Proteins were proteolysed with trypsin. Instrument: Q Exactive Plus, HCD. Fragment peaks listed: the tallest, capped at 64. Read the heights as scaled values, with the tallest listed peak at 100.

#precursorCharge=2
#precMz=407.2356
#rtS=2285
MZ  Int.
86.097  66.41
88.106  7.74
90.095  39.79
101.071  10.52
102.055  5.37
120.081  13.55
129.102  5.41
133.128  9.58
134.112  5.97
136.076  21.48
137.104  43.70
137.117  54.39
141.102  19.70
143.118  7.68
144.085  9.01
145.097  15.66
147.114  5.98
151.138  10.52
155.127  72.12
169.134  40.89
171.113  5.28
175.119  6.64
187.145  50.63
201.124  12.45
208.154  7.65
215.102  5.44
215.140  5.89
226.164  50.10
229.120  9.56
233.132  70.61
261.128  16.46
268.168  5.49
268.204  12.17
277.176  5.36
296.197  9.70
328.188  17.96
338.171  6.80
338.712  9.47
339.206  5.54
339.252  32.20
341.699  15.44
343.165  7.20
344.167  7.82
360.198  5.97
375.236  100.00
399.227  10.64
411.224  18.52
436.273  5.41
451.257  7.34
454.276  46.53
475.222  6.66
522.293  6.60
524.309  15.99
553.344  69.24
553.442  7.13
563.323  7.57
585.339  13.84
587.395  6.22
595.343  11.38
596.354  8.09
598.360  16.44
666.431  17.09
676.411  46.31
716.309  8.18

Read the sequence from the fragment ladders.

The precursor at m/z 407.2356 with charge 2+ has a neutral mass of 812.457 Da.

y series, read from the C-terminus, beginning at water plus a proton (19.018):
y1 155.127: +136.109 = K(+8.01)
y2 226.164: +71.037 = A
y3 339.252: +113.088 = L/I
y4 454.276: +115.024 = D
y5 553.344: +99.068 = V
y6 666.431: +113.087 = L/I
Gap from the last y ion to MH+: 147.03 = M(+15.99)

b ladder, starting at 1.007 for a proton, read from the N-terminus:
b2 261.128: +260.121 = possibly L/I + M(+15.99), or P + Y
b3 360.198: +99.070 = V
b4 475.222: +115.024 = D
Step from the final b ion to the whole peptide (MH+ - H2O): 320.23 = a gap (residues unknown)

The match is M[+15.9949]LVDLAK[+8.0142] (calculated mass 812.456 Da). Caveat: nothing in these steps tells L from I.

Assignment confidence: very high
Peak identities:
ion	m/z
y1	155.13
y2	226.16
y3	339.25
y4	454.28
y5	553.34
y5^2+	277.18
y6	666.43
b2	261.13
b3	360.20
b4	475.22
y1-H2O	137.12
y2-H2O	208.15
y5-H2O^2+	268.17
b3-CH4SO	296.20
b4-CH4SO	411.22
b5-CH4SO	524.31
b6-CH4SO	595.34
a2	233.13
parent-CH4SO^2+	375.24
internal-LVD	328.19
internal-VDLA	399.23
imm. L/I	86.10